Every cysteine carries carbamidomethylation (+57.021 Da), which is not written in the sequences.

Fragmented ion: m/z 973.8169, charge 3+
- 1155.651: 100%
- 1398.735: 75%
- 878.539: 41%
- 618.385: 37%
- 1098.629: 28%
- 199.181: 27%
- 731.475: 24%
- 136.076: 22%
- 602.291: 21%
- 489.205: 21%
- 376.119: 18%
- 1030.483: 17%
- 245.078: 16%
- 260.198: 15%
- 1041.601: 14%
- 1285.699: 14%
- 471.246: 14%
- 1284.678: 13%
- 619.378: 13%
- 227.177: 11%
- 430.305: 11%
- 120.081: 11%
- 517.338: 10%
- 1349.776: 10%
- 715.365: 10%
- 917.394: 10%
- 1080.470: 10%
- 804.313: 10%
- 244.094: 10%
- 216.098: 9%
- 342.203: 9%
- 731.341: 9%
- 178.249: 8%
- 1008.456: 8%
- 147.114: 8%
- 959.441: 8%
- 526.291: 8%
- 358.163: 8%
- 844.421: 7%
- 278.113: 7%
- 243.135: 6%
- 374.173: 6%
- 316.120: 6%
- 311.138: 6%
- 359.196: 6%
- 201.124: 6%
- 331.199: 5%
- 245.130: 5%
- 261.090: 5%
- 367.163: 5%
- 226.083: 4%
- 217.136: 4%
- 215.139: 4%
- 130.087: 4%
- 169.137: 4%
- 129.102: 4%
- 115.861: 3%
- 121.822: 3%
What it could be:
- IIDEMIEDAYNTLNEGGYFITSGIIK [0.99]
Modifications: none; Formula: C131H203N29O44S; Share of listed intensity explained: 83%; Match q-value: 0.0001
What each peak is: y11 (1155.651), y13 (1398.735), y8 (878.539), y6 (618.385), y10 (1098.629), a2 (199.181), y7 (731.475), Imm-Y (136.076), b5 (602.291), int IDEM (489.205), int DEM (376.119), b9 (1030.483), int DE (245.078), y2 (260.198), y9 (1041.601), b4 (471.246), y12 (1284.678), b2 (227.177), y4 (430.305), Imm-F (120.081), y5 (517.338), b6 (715.365), int NE (244.094), int NT (216.098), b3 (342.203), y1 (147.114), b8 (959.441), int IDE (358.163), b7 (844.421), int YN (278.113), int IE (243.135), int EMI (374.173), int YF (311.138), int ITSG (359.196), int EM (261.090), int NE-H2O (226.083), int TL (215.139), y1-NH3 (130.087), y1-H2O (129.102)

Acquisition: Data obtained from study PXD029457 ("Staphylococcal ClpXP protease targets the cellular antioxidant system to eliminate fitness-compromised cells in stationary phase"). Sample: Staphylococcus aureus. Protein digestion was performed with trypsin. Which instrument? Orbitrap Fusion Lumos.